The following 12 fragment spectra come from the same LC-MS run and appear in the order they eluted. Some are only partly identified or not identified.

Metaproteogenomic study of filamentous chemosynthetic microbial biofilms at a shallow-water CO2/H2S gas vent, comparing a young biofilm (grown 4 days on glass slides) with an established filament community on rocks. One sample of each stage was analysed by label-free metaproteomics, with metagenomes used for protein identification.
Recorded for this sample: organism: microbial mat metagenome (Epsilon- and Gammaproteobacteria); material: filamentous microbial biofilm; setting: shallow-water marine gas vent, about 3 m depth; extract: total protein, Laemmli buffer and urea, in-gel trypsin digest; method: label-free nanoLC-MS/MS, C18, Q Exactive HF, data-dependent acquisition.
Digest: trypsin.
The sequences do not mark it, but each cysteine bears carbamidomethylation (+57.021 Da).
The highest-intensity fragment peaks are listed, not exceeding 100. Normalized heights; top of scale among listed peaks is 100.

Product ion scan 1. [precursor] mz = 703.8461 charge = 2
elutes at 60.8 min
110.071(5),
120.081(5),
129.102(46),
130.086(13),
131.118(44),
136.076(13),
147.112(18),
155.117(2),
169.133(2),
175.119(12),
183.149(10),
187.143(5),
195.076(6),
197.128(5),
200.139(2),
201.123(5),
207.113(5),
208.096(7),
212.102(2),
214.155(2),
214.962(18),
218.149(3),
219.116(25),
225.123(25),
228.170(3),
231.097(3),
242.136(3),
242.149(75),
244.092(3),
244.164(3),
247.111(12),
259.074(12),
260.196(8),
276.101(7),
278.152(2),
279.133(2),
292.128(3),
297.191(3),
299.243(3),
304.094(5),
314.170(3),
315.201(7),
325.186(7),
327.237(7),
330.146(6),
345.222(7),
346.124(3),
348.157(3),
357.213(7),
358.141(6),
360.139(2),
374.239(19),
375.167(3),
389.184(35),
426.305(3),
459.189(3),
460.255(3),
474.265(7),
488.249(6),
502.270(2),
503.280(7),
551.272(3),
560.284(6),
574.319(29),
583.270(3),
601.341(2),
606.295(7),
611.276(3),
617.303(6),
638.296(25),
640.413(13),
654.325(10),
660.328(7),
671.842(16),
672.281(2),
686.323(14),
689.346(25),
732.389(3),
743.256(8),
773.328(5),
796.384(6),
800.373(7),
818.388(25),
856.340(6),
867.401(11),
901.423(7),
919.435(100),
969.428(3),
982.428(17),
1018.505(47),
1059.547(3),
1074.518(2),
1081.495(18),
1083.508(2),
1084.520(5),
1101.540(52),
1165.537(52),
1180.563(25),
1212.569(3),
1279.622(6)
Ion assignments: no ion series assigned
Match: unassigned

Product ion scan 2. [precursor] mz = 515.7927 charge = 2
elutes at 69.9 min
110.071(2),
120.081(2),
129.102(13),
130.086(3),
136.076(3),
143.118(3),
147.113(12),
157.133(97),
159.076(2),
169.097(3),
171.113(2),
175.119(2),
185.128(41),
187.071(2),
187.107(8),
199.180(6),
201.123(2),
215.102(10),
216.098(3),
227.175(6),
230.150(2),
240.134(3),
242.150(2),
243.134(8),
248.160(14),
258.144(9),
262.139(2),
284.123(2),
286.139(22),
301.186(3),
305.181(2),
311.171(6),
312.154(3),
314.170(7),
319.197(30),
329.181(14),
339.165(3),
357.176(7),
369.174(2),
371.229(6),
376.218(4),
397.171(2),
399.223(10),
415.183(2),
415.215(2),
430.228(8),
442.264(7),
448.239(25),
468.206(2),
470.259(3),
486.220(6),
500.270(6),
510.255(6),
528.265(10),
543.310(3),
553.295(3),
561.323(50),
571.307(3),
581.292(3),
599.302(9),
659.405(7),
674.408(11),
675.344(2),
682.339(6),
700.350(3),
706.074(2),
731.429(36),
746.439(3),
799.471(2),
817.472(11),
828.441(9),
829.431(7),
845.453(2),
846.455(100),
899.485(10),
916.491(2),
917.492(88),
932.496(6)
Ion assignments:
y1 +K: 147.113
y2 +T: 248.160
y3 +A: 319.197
y4 +E: 448.239
y5 +I: 561.323
y6 +I: 674.408
y7 +G: 731.429
y8 +N[Deamidated]: 846.455
y9 +A: 917.492
b2 +IA: 185.128
b4 +N[Deamidated]G: 357.176
b5 +I: 470.259
y1-H2O: 129.102
y1-NH3: 130.086
y2-H2O: 230.150
y3-H2O: 301.186
y4-H2O: 430.228
y5-H2O: 543.310
y8-H2O: 828.441
y8-NH3: 829.431
y8-NH3 2+: 415.215
y9-H2O: 899.485
b4-H2O: 339.165
a2: 157.133
a4: 329.181
a5: 442.264
int. GI-CO: 143.118
int. AN[Deamidated]-CO: 159.076
int. GI: 171.113
int. AN[Deamidated]: 187.071
int. II-CO: 199.180
int. II: 227.175
int. IE: 243.134
int. N[Deamidated]GI: 286.139
int. IEA: 314.170
int. N[Deamidated]GII: 399.223
Match: IAN[Deamidated]GIIEATK
Confidence: tentative, 50%
Could also be: IAN[Deamidated]GILEATK (tentative, 50%)
These differ only by I and L, which have the same mass.

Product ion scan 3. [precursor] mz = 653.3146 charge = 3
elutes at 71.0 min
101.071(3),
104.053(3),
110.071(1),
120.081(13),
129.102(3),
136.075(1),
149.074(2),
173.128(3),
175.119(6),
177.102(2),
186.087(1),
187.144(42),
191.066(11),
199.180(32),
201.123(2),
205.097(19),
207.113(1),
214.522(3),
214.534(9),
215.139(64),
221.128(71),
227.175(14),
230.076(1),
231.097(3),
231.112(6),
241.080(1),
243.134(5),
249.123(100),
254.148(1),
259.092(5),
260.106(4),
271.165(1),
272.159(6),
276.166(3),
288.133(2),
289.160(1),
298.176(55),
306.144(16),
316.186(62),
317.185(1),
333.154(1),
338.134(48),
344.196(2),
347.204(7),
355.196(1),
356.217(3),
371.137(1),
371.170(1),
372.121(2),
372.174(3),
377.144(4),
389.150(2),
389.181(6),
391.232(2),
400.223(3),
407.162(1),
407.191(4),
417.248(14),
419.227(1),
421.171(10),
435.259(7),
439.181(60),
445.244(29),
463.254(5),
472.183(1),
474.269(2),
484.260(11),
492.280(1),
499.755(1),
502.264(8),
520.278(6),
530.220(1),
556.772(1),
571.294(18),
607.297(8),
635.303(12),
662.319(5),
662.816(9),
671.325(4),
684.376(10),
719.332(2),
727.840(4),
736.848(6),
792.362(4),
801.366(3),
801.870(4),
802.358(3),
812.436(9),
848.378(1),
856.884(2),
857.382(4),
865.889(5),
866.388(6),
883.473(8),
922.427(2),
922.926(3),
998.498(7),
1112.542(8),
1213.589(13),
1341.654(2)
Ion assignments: no ion series assigned
Match: not identified

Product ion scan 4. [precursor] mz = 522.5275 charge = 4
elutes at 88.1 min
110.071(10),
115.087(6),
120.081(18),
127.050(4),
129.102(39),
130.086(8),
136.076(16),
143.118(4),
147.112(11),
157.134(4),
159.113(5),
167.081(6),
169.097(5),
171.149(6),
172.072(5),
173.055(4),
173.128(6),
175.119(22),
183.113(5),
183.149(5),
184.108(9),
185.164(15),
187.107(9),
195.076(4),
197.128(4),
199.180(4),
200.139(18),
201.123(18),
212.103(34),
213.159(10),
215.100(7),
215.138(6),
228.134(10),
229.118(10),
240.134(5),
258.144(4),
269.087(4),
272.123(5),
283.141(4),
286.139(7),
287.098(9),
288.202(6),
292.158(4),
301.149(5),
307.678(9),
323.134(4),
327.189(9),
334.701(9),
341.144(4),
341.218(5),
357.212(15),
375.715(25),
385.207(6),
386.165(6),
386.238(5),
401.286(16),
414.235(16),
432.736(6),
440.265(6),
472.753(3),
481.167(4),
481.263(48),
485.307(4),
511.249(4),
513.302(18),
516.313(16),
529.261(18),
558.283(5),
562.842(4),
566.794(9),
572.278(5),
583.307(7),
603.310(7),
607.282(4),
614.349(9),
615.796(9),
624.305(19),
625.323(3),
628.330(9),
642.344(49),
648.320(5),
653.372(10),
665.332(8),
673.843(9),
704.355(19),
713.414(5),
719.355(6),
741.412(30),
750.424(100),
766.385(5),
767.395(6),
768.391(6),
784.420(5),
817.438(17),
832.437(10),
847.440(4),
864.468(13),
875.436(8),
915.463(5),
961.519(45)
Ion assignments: no ion series assigned
Match: not identified

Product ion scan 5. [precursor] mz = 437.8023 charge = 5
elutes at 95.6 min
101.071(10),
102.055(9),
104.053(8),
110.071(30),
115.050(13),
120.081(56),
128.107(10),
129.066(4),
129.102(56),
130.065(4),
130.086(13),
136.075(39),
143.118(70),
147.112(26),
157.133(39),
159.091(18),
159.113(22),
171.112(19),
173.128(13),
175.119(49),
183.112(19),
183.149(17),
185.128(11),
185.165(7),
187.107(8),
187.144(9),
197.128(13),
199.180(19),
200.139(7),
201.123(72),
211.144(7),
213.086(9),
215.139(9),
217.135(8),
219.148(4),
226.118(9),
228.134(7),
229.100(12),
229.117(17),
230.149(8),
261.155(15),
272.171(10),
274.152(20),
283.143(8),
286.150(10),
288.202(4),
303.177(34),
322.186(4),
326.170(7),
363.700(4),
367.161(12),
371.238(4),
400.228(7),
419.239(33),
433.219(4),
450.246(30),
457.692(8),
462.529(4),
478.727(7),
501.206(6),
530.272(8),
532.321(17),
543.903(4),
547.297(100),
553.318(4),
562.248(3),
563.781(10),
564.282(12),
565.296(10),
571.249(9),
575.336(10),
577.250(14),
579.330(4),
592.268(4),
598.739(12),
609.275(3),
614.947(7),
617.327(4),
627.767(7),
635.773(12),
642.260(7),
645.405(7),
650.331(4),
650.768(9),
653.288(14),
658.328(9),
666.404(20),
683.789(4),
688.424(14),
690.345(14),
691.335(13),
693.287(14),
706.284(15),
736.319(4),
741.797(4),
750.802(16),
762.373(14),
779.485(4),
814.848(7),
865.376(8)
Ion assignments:
y1 +R: 175.119
y2 +Q: 303.177
y3 +F: 450.246
y4 +P: 547.297
y4 2+: 274.152
y10 2+: 635.773
y11 2+ +D: 693.287
y12 2+ +D: 750.802
y13 2+ +K: 814.848
y14 2+ +T: 865.376
y14 3+: 577.250
y15 3+ +L: 614.947
y16 3+ +D: 653.288
b2 +GG: 115.050
b3 +L: 228.134
b11 2+: 598.739
y2-NH3: 286.150
y3-NH3: 433.219
y4-NH3: 530.272
y5-NH3: 658.328
y12-H2O 2+: 741.797
a3: 200.139
immonium Q: 101.071
immonium F: 120.081
Match: GGLDLTKDDENINSQPFQR plus a calcium ion in place of two protons (+37.947 Da), site not determined
Confidence: good, 90%

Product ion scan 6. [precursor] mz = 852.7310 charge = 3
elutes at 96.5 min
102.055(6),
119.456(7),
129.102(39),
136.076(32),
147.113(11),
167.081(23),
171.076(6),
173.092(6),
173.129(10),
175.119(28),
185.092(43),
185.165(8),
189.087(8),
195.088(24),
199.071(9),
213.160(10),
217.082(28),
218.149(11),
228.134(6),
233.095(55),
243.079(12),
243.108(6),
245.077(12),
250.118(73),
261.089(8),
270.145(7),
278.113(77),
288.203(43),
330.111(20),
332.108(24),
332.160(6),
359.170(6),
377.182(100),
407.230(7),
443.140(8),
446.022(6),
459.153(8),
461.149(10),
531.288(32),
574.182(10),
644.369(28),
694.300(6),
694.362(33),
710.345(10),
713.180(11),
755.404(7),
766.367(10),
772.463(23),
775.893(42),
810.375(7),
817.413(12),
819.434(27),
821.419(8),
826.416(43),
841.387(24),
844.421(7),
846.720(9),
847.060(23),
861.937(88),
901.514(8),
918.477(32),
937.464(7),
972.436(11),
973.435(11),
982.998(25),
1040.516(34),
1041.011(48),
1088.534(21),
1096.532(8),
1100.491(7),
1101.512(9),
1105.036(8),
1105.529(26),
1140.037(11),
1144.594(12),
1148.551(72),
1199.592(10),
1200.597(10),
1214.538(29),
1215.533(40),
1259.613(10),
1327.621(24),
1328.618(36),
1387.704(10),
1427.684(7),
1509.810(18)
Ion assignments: no ion series assigned
Match: unidentified

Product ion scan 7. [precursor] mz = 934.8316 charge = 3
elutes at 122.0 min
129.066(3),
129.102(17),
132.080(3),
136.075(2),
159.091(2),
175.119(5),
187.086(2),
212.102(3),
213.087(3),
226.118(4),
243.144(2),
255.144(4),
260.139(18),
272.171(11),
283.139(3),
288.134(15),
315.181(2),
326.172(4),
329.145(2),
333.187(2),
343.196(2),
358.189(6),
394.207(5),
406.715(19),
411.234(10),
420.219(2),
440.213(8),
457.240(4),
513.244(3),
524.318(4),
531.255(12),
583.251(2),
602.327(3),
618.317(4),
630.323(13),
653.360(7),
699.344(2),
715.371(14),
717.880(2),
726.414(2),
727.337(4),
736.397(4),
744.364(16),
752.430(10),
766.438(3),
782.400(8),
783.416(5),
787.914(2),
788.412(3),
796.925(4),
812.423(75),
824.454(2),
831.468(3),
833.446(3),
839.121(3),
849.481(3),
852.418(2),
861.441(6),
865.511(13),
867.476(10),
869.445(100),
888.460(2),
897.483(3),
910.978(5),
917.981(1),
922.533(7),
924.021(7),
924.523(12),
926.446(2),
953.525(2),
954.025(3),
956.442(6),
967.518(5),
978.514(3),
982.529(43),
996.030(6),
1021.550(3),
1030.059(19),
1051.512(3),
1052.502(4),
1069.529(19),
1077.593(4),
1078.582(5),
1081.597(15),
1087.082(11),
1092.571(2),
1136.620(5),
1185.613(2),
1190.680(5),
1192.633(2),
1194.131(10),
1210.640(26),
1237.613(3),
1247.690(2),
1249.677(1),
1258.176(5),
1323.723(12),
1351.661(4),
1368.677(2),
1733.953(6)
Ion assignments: no ion series assigned
Match: unknown

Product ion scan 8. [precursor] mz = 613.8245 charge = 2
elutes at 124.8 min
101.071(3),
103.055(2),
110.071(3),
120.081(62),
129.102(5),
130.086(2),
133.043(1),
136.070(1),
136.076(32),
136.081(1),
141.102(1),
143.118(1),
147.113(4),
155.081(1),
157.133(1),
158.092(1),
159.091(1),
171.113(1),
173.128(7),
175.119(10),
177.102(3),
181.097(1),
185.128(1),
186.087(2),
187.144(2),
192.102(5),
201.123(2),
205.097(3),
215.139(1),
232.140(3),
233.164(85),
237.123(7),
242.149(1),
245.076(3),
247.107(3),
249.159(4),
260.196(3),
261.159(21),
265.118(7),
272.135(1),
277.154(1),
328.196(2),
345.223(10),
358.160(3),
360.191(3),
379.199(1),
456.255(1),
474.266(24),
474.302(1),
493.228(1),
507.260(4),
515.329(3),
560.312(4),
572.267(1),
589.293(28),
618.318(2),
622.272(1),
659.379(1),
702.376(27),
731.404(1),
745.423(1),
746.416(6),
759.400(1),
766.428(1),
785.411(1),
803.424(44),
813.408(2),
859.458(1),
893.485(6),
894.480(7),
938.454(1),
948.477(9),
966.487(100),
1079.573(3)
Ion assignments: no ion series assigned
Match: no reliable match

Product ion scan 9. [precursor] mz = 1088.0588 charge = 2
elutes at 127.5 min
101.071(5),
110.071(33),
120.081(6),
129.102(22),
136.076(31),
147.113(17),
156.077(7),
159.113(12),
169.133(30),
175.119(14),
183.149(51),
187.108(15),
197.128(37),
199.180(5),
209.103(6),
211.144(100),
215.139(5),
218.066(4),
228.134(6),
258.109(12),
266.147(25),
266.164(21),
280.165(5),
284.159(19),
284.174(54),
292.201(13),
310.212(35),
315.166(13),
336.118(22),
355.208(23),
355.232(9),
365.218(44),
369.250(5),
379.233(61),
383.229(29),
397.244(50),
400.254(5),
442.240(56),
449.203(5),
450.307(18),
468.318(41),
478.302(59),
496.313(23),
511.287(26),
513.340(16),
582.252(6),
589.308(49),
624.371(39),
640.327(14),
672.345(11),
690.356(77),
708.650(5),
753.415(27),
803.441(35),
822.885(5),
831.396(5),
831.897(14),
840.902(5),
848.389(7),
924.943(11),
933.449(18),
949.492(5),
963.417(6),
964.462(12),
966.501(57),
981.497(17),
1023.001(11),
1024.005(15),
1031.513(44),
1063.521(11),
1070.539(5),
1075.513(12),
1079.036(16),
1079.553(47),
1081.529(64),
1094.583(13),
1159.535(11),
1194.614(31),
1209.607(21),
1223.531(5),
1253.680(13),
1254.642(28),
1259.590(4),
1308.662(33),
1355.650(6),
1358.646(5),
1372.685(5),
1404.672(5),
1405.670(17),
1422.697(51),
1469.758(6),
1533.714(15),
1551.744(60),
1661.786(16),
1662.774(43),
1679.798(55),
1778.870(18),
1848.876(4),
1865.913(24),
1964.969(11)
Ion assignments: no ion series assigned
Match: no confident match

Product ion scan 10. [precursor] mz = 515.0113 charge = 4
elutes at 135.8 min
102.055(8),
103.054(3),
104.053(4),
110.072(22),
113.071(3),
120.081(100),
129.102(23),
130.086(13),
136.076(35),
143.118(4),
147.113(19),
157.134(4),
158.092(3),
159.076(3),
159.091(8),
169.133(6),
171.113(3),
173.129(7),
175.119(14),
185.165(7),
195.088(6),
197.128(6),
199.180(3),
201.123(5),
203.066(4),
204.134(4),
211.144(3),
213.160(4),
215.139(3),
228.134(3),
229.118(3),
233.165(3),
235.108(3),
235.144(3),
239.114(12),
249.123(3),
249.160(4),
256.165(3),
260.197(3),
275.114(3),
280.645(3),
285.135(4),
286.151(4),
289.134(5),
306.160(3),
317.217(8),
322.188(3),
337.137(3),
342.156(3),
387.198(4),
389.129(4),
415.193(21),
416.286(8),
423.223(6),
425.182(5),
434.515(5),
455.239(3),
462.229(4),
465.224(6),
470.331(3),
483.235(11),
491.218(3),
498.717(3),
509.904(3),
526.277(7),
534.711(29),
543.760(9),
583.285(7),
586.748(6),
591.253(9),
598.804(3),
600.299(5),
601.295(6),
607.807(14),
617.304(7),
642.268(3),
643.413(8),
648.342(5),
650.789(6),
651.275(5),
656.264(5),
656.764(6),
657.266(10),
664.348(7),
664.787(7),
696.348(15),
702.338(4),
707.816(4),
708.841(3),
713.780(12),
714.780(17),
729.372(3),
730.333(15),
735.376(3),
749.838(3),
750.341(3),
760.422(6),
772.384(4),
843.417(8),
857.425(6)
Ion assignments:
y1 +K: 147.113
y2 +L: 260.197
y3 +G: 317.217
y4 +V: 416.286
y7 +GAV: 643.413
y11 2+: 526.277
y12 2+ +Y: 607.807
y13 2+ +I: 664.348
y15 2+ +SE: 772.384
b2 +RE: 286.151
b3 +E: 415.193
b5 +VS: 601.295
b6 +E: 730.333
b7 +I: 843.417
b11 2+: 651.275
b12 2+ +I: 707.816
y1-H2O: 129.102
y1-NH3: 130.086
y12-H2O 2+: 598.804
b4-NH3 2+: 249.123
b5-H2O: 583.285
b11-H2O 2+: 642.268
a3: 387.198
a6: 702.338
int. GAV: 228.134
int. VVG: 256.165
immonium E: 102.055
immonium Y: 136.076
Match: REEVSEIYAGEIGAVVGLK with a calcium ion in place of two protons (+37.947 Da); the site is not settled
Confidence: good, 90%

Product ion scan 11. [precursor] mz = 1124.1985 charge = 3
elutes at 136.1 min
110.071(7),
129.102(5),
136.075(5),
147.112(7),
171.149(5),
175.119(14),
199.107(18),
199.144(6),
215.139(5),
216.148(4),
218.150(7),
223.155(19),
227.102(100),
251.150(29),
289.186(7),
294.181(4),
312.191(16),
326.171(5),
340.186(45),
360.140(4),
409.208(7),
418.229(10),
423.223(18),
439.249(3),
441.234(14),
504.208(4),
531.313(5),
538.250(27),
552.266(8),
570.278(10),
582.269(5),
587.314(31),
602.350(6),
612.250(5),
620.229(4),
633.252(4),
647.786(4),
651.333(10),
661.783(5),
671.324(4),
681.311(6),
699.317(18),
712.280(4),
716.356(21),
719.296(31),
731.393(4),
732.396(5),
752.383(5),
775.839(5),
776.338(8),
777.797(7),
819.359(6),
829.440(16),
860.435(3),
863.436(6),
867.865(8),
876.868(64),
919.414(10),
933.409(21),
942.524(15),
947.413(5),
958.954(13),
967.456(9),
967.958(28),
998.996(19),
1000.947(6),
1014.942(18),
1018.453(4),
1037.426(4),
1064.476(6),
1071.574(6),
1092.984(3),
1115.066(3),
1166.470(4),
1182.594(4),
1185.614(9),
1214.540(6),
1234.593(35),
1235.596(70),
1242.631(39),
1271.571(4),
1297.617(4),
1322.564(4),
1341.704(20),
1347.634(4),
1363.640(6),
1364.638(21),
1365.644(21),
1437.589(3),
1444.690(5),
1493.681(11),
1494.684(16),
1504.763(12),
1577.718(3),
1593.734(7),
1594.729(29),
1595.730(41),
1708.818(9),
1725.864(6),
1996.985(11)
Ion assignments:
y1 +R: 175.119
y5: 587.314
y6 +E: 716.356
y7 +I: 829.440
y8 +L: 942.524
y9 +E: 1071.574
y10 +N: 1185.614
y11 +G: 1242.631
y12 +V: 1341.704
y13 +Y: 1504.763
b14 2+: 775.839
b15 2+ +S: 819.359
b16 2+ +D: 876.868
b17 2+ +I: 933.409
b18 2+ +Y: 1014.942
b19 2+ +V: 1064.476
b20 2+ +G: 1092.984
b22 2+ +NE: 1214.540
b16-H2O 2+: 867.865
int. IEP: 340.186
immonium H: 110.071
immonium Y: 136.075
b14 2+ iso1: 776.338
Match: VIMHDCGTHEGVDVSDIYVGNELIEPLSDR as its M+1 isotope
Confidence: good, 90%
Cleavages seen: 13 of 29 | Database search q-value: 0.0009 | Order not fixed by the main ion series: V1-V14, P26-D29

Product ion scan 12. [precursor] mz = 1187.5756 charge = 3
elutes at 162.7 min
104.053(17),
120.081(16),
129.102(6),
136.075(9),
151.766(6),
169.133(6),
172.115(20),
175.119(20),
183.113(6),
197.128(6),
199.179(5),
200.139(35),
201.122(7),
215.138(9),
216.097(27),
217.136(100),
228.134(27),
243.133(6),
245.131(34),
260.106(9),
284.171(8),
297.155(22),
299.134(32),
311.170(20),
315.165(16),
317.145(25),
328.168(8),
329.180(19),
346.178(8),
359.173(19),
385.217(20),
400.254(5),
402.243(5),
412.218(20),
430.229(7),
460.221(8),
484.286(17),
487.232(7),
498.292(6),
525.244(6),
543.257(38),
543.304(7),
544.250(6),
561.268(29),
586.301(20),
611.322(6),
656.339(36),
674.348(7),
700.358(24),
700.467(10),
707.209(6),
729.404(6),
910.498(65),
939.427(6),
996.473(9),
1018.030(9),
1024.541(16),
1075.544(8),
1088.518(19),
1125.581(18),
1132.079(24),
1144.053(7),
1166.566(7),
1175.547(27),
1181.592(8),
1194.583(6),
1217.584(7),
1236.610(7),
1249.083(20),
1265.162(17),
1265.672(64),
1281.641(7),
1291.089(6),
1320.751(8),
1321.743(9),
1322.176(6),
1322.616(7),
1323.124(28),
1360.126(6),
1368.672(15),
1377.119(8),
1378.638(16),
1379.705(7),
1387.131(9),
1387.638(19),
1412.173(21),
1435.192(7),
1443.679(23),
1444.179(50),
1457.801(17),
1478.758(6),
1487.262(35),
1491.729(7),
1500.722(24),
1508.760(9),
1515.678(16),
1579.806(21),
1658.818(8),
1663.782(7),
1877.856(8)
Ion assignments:
y2 +HK: 284.171
y3 +T: 385.217
y4 +V: 484.286
y6 +SE: 700.358
y8 +PL: 910.498
y9 +N: 1024.541
y10 +T: 1125.581
y12 +DQ: 1368.672
y16: 1877.856
y16 2+: 939.427
y19 2+ +GQL: 1088.518
y21 2+ +SS: 1175.547
y22 2+ +F: 1249.083
y23 2+ +F: 1322.616
y24 2+ +E: 1387.131
y25 2+ +L: 1443.679
b2 +MI: 245.131
b3 +T: 346.178
b4 +N: 460.221
b5 +T: 561.268
b6 +I: 674.348
y1-H2O: 129.102
y11-NH3: 1236.610
b3-H2O: 328.168
b5-H2O: 543.257
b6-H2O: 656.339
a2: 217.136
int. LS-H2O: 183.113
int. IT-H2O: 197.128
int. LS: 201.122
int. IT: 215.138
int. TN: 216.097
int. LE: 243.133
int. TNT-H2O: 299.134
int. ITN-H2O: 311.170
int. TNT: 317.145
int. ITN: 329.180
int. NPLS: 412.218
int. ITNT: 430.229
immonium M: 104.053
immonium F: 120.081
y23 2+ iso1: 1323.124
y24 2+ iso1: 1387.638
y25 2+ iso1: 1444.179
Match: MITNTILEFFSSGQLSQFM[Oxidation]DQTNPLSEVTHK as its M+1 isotope
Confidence: firm, 99%
Cleavages seen: 19 of 30 | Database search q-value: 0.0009 | Order not fixed by the main ion series: M1-I2, G13-L15, S16-M19, D20-Q21, P24-L25, S26-E27, H30-K31